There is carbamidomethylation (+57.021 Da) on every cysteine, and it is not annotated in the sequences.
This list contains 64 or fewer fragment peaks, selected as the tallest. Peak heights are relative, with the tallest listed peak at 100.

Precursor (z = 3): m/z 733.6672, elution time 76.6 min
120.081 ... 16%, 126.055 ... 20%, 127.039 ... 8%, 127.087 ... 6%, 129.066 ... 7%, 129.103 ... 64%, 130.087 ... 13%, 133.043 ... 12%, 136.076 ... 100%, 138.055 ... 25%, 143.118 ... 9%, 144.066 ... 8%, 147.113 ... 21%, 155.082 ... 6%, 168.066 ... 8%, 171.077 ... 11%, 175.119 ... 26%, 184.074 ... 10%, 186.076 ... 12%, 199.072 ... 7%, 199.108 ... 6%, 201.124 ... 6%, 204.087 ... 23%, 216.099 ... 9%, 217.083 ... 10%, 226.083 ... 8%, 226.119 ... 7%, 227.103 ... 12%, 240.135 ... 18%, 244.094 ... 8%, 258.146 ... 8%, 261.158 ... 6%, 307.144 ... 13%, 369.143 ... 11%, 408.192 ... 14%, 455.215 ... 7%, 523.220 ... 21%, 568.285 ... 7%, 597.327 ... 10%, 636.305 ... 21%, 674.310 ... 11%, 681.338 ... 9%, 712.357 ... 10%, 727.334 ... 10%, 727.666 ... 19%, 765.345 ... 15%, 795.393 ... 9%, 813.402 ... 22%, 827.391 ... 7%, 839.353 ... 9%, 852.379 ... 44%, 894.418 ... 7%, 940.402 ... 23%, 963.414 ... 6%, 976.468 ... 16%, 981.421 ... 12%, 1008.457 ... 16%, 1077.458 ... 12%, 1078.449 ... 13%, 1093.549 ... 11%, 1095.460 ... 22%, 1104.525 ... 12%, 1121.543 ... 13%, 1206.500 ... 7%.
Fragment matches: 129.103 is y1-18 | 130.087 is y1-17 | 133.043 is C(cam) immonium | 136.076 is Y immonium | 147.113 is y1 | 199.072 is int(DT-18) | 199.108 is int(EP-28) | 216.099 is int(NE-28) | 217.083 is int(DT) | 226.083 is int(NE-18) | 227.103 is int(EP) | 240.135 is b2-18 | 244.094 is int(NE) | 258.146 is b2 | 307.144 is y2 | 408.192 is y3 | 455.215 is int(PEID) | 523.220 is y4 | 597.327 is b5 | 636.305 is y5 | 674.310 is b11^2 | 712.357 is b6 | 727.666 is p-18^3 | 765.345 is y6 | 795.393 is b7-18 | 813.402 is b7 | 852.379 is y7 | 963.414 is y8-18 | 976.468 is b8 | 981.421 is y8 | 1077.458 is y9-18 | 1078.449 is y9-17 | 1095.460 is y9 | 1104.525 is b9 | 1206.500 is y10-17
Hits: {"KEPEIDTYQNESEIDTCK": "very strong"}
Monoisotopic mass: 2197.9685 Da
Mass error: +5.1 ppm
Explained intensity: 65%
Bond coverage: 14 of 17
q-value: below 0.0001
Order not fixed by the main ion series: K1-E2, P3-I5

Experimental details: The sample material stems from Bombyx mori. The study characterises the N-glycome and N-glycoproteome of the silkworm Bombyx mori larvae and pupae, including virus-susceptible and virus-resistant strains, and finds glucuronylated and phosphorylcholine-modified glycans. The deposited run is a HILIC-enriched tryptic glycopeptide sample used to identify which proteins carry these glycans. The sample: extract: HILIC glycopeptide enrichment, trypsin in-solution digest. Digest: trypsin. Spectra were acquired by HCD fragmentation; the instrument was Q Exactive HF.